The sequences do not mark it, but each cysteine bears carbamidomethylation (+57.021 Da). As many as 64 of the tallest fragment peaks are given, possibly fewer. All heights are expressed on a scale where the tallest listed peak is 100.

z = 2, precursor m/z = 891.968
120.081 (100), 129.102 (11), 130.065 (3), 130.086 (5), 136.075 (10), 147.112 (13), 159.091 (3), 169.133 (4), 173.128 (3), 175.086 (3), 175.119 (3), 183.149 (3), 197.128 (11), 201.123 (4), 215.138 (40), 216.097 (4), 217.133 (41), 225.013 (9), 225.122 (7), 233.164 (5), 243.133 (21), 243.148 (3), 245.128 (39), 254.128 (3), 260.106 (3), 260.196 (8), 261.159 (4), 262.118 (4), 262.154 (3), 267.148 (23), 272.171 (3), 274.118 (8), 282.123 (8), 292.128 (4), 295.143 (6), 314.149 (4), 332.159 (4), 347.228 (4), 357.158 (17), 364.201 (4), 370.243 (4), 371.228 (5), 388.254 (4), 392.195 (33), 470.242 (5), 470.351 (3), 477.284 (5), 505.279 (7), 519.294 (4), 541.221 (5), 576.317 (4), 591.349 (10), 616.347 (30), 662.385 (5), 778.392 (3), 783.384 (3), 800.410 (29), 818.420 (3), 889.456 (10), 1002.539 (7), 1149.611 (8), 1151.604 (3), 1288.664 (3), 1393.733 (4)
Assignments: 120.081 is immonium F | 129.102 is y(1)-H2O | 130.086 is y(1)-NH3 | 147.112 is y(1) | 159.091 is immonium W | 215.138 is a(2) | 217.133 is internal FP-CO | 225.122 is b(2)-H2O | 233.164 is internal LF-CO | 243.133 is b(2) | 245.128 is internal FP | 260.106 is internal MQ | 260.196 is y(2) | 261.159 is internal LF | 267.148 is internal FF-CO | 274.118 is internal AW[Oxidation] | 295.143 is internal FF | 357.158 is internal PMQ | 370.243 is y(3)-H2O | 371.228 is y(3)-NH3 | 388.254 is y(3) | 392.195 is internal FPF | 470.242 is internal PMQL | 505.279 is internal LFPF | 519.294 is y(4) | 576.317 is internal PFFIA | 616.347 is y(5) | 778.392 is internal PFFIAW[Oxidation] | 818.420 is y(6) | 889.456 is y(7) | 1002.539 is y(8) | 1149.611 is y(9) | 1393.733 is y(11)
Proposed peptide: ELFPFFIAW[Oxidation]PMQLK (probable)
Modifications: oxidation on W9 | Chemical formula: C90H127N17O19S | Calculated monoisotopic mass: 1781.9215 Da | Cleavages seen: 11 of 13

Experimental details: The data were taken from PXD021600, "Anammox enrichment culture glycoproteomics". Organisms in this study: Candidatus Kuenenia stuttgartensis and Candidatus Brocadia sapporoensis. Conditions of this sample: material: enrichment culture biomass. Proteins were digested with trypsin. For these measurements the instrument was Q Exactive and fragmentation was done by HCD.